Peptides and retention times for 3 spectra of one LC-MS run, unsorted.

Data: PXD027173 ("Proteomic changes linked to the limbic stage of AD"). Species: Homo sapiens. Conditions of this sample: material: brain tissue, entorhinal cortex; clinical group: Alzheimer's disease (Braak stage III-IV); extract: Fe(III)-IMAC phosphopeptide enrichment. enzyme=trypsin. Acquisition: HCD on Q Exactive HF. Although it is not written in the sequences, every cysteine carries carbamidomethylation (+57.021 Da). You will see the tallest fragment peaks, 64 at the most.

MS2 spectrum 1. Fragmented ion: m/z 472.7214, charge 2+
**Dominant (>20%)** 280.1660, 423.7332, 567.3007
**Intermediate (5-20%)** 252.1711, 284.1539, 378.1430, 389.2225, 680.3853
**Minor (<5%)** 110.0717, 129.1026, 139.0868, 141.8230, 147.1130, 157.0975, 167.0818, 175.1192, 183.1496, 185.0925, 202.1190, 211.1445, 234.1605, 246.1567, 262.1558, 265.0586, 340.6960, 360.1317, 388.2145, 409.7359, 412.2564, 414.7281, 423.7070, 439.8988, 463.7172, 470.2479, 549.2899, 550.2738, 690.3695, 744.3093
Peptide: S(ph)PLPSHAR [high]
Annotation: {"imm H": 110.0717, "int. PS-CO": 157.0975, "b2-H3PO4": 167.0818, "y1": 175.1192, "int. PL-CO": 183.1496, "int. PS": 185.0925, "int. PL": 211.1445, "y2": 246.1567, "b2": 265.0586, "b3-H3PO4": 280.1660, "y5^2+": 284.1539, "y6^2+": 340.6960, "b3-H2O": 360.1317, "b3": 378.1430, "y7^2+": 389.2225, "precursor-H3PO4^2+": 423.7332, "precursor-H2O^2+": 463.7172, "y4": 470.2479, "y5-H2O": 549.2899, "y5-NH3": 550.2738, "y5": 567.3007, "y6": 680.3853}
RT: 17.7 min

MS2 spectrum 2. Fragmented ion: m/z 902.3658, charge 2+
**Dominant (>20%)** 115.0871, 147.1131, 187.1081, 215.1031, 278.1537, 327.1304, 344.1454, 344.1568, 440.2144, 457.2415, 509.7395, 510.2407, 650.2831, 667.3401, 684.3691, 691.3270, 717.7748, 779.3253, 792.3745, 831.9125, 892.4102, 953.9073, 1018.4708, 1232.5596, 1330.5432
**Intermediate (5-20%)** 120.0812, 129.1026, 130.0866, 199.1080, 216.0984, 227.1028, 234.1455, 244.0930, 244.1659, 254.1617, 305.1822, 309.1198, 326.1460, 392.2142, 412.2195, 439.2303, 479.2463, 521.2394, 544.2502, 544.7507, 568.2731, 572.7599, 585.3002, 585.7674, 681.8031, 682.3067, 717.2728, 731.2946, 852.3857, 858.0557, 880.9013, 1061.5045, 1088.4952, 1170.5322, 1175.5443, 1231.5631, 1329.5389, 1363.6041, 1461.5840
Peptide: DVEMGNS(ph)VIEENEMK [high]
Annotation: {"y1-H2O": 129.1026, "y1-NH3": 130.0866, "y1": 147.1131, "a2": 187.1081, "b2": 215.1031, "y2": 278.1537, "b3": 344.1454, "y4": 521.2394, "y5": 650.2831, "y12-H3PO4^2+": 681.8031, "y12-H3PO4^2+ isotope": 682.3067, "y6": 779.3253, "y7": 892.4102, "y11-H3PO4": 1231.5631, "y11": 1329.5389}
RT: 91.3 min

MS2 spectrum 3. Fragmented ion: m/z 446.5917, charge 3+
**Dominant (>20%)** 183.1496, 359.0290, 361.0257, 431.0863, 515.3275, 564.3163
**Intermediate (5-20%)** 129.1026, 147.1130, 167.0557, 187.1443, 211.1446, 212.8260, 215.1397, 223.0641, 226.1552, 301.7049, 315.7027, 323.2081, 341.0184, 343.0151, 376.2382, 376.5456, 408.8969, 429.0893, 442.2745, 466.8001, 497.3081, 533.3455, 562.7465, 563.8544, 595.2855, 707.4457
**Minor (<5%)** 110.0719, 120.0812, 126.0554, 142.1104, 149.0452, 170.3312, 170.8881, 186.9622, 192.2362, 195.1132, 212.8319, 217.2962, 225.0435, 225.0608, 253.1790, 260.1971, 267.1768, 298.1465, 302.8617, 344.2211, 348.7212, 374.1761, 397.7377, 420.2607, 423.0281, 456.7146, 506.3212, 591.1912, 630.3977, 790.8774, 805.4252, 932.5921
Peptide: LPPPKPLPGT(ph)LK [high]
Annotation: {"y1-H2O": 129.1026, "y1": 147.1130, "a2": 183.1496, "b2": 211.1446, "y2": 260.1971, "b5^2+": 267.1768, "y5^2+": 298.1465, "b6^2+": 315.7027, "int. PPK": 323.2081, "y10^3+": 376.5456, "y11^3+": 408.8969, "int. PPPK": 420.2607, "y9-H3PO4^2+": 466.8001, "y5-H3PO4": 497.3081, "b5": 533.3455, "y11-H3PO4^2+": 563.8544, "y10^2+": 564.3163, "y5": 595.2855, "b6": 630.3977, "y7-H3PO4": 707.4457, "y7": 805.4252, "y9-H3PO4": 932.5921}
RT: 63.0 min